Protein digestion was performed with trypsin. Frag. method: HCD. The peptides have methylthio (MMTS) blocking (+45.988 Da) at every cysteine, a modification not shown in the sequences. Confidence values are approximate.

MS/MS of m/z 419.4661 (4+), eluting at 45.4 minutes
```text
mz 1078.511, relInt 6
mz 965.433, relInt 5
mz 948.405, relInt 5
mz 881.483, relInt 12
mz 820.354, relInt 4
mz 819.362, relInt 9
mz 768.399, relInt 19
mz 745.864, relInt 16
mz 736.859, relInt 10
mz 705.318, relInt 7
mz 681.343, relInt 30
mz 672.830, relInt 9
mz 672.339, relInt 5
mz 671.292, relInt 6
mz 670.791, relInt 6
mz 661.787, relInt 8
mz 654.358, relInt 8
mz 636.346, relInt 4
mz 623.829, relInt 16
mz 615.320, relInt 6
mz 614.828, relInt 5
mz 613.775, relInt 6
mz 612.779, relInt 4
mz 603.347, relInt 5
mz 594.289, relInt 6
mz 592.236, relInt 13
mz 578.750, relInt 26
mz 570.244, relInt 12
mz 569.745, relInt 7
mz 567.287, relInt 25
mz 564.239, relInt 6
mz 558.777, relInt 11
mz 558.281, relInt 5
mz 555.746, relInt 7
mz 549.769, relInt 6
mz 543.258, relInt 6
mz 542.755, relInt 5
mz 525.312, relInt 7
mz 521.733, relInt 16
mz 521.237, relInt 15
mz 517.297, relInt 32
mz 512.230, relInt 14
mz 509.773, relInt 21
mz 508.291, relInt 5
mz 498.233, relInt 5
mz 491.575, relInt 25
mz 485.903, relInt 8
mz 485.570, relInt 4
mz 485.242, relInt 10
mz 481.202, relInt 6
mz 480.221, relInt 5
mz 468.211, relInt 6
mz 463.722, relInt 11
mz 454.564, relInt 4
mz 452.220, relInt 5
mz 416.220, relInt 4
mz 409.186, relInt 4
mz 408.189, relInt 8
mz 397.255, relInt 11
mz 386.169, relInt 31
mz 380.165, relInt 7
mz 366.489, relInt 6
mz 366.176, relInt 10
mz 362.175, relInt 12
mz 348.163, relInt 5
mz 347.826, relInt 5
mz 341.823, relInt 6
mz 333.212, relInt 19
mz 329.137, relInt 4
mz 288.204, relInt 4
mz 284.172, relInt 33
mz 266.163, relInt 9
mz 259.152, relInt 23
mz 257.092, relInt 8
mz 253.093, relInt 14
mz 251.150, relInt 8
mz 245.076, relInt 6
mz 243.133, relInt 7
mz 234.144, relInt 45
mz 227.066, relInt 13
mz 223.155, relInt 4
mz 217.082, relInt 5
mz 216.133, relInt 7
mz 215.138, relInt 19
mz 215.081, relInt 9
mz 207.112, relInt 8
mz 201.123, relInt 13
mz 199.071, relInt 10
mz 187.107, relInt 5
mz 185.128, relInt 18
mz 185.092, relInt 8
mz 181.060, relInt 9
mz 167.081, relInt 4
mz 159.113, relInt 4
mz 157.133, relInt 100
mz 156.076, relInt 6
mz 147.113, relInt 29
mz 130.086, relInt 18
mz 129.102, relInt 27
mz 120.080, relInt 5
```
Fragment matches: a2 at 157.133, y2 at 284.172, y11++ at 681.343, y1 at 147.113, y1-H2O at 129.102, y9++ at 567.287, y8++ at 509.773, y6 at 768.399, b2 at 185.128, y1-NH3 at 130.086, y12++ at 745.864, y10++ at 623.829, y7 at 881.483, y3 at 397.255, y9-NH3++ at 558.777, y12-H2O++ at 736.859, int(LDH) at 366.176, y2-H2O at 266.163, y11-NH3++ at 672.830, y5 at 654.358, y4 at 525.312, y10-NH3++ at 615.320, int(DLDH) at 481.202, y4-NH3 at 508.291, y10-H2O++ at 614.828, int(DHLN) at 480.221, y11-H2O++ at 672.339, y9-H2O++ at 558.281, y11+++ at 454.564, y10+++ at 416.220
Ranking:
* ALEDLDHLNQ[+0.9840]QIHK [favoured]
* ALEDLDHLN[+0.9840]QQIHK [outside chance]
Neutral mass: 1673.835 Da